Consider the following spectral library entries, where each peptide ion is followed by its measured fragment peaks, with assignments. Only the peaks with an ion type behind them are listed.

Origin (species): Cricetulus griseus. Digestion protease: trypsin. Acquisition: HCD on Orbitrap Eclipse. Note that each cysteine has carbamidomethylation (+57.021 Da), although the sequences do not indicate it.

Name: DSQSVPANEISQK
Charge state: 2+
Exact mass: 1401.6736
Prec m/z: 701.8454
Mass | rel. int. | assignment
:-: | :-: | :-:
147.11 | 1 | y(1)
175.07 | 1 | a(2)
185.06 | 2 | b(2)-H2O
198.09 | 4 | internal SQ-H2O
203.07 | 2 | b(2)
216.10 | 4 | internal SQ
283.14 | 1 | internal PAN
313.11 | 6 | b(3)-H2O
331.13 | 4 | b(3)
362.20 | 6 | y(3)
400.15 | 31 | b(4)-H2O
412.18 | 5 | internal PANE
418.16 | 9 | b(4)
443.74 | 3 | y(8)^2+
475.29 | 3 | y(4)
489.23 | 2 | a(5)
499.22 | 12 | b(5)-H2O
517.23 | 2 | b(5)
525.26 | 5 | internal PANEI
591.81 | 2 | y(11)-H2O^2+
604.33 | 1 | y(5)
612.30 | 2 | internal PANEIS
718.37 | 2 | y(6)
789.41 | 2 | y(7)
868.45 | 2 | y(8)-H2O
869.44 | 3 | y(8)-NH3
886.46 | 100 | y(8)
985.53 | 6 | y(9)
1072.56 | 8 | y(10)
Estimated confidence: high, 99%

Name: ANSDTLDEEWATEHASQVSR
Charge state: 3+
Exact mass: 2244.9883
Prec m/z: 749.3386
Mass | rel. int. | assignment
:-: | :-: | :-:
169.06 | 23 | b(2)-NH3
175.12 | 11 | y(1)
186.09 | 43 | b(2)
202.08 | 10 | internal NS
262.15 | 9 | y(2)
273.12 | 11 | b(3)
304.11 | 12 | internal SDT
371.12 | 10 | b(4)-NH3
374.12 | 10 | internal DEE
392.71 | 9 | y(7)^2+
472.17 | 12 | b(5)-NH3
507.75 | 9 | y(9)^2+
543.27 | 18 | y(10)^2+
576.31 | 24 | y(5)
636.31 | 30 | y(11)^2+
647.35 | 34 | y(6)
700.83 | 21 | y(12)^2+
743.67 | 10 | prec-NH3^3+
756.35 | 15 | y(13)-H2O^2+
765.35 | 40 | y(13)^2+
784.41 | 44 | y(7)
813.86 | 10 | y(14)-H2O^2+
822.87 | 100 | y(14)^2+
870.40 | 9 | y(15)-H2O^2+
879.41 | 71 | y(15)^2+
913.45 | 23 | y(8)
929.93 | 53 | y(16)^2+
978.44 | 10 | y(17)-H2O^2+
987.45 | 36 | y(17)^2+
1014.50 | 45 | y(9)
1021.96 | 14 | y(18)-H2O^2+
1030.96 | 70 | y(18)^2+
1085.53 | 44 | y(10)
1271.61 | 24 | y(11)
1400.66 | 10 | y(12)
Estimated confidence: high, 99%